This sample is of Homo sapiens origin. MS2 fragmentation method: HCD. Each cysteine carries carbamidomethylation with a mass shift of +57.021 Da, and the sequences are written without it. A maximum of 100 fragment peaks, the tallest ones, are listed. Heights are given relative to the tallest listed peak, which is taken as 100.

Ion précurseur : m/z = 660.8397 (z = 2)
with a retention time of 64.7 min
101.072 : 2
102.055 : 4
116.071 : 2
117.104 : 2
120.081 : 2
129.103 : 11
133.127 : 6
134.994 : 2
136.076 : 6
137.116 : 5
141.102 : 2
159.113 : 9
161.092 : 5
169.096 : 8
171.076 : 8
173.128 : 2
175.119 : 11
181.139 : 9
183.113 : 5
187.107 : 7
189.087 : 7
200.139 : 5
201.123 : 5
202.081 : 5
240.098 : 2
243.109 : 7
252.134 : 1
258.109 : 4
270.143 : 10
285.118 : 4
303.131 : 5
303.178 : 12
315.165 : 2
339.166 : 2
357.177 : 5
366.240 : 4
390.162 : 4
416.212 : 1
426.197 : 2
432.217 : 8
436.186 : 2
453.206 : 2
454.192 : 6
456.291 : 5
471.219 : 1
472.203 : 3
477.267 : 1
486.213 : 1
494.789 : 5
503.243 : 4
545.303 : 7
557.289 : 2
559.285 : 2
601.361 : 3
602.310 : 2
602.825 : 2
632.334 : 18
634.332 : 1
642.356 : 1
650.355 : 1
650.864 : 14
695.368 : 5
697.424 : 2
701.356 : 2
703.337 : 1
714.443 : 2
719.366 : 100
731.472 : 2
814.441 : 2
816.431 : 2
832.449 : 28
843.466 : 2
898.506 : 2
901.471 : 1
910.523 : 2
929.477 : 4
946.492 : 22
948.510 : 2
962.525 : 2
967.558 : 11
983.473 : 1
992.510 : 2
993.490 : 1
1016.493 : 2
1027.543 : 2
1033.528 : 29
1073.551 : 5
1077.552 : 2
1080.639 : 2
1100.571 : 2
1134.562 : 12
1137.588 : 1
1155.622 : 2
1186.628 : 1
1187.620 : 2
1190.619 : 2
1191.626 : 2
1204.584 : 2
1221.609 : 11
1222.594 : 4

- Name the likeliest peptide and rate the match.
  VSTSNISSLEGAR (prob. 99%)

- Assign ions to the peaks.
  - 102.055: immonium E
- 159.113: a2
- 161.092: ST-CO internal
- 169.096: b2-H2O
- 171.076: ST-H2O internal
- 173.128: IS-CO internal
- 175.119: y1
- 183.113: IS-H2O internal
- 187.107: b2
- 189.087: ST internal
- 201.123: IS internal
- 202.081: SN internal
- 240.098: EGA-H2O internal
- 258.109: EGA internal
- 270.143: b3-H2O
- 285.118: TSN-H2O internal
- 303.131: TSN internal
- 303.178: y3
- 315.165: SNI internal
- 357.177: b4-H2O
- 390.162: STSN internal
- 416.212: TSNI internal
- 432.217: y4
- 471.219: b5-H2O
- 472.203: b5-NH3
- 545.303: y5
- 559.285: y11-NH3^2
- 602.310: b6
- 632.334: y6
- 701.356: y7-H2O
- 719.366: y7
- 814.441: y8-H2O
- 832.449: y8
- 929.477: y9-NH3
- 946.492: y9
- 1016.493: y10-NH3
- 1033.528: y10
- 1134.562: y11
- 1204.584: y12-NH3
- 1221.609: y12

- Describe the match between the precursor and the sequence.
  From the calculated m/z, 660.8413, an error of -2.5 ppm follows.

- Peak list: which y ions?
  y1, y3, y4, y5, y6, y7, y8, y9, y10, y11 and y12.

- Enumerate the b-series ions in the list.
  b2 and b6.

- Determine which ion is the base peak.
  m/z: 719.366 | Ion: y7 | Description: the last 7 residues (SSLEGAR), charge 1+